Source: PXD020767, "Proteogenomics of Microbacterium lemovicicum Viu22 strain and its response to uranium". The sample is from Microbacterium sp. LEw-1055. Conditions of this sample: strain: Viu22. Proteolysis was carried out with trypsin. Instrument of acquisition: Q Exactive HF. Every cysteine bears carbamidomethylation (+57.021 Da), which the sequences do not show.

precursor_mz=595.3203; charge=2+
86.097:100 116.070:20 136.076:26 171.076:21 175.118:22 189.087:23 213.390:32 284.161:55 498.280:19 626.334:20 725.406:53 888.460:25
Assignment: STLYVQSHVR (near certain, 99%)
Molecular formula: C52H84N16O16; Theoretical neutral mass: 1188.6251 Da; Bond coverage: 6 of 9; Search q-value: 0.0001; Measured neutral mass: 1188.626 Da; Order not shown by the fragments: S1-T2, S7-V9
Ion assignments:
86.097,immonium L/I
284.161,b(3)-H2O
725.406,y(6)
136.076,immonium Y
888.460,y(7)
189.087,b(2)
175.118,y(1)
171.076,b(2)-H2O
626.334,y(5)
498.280,y(4)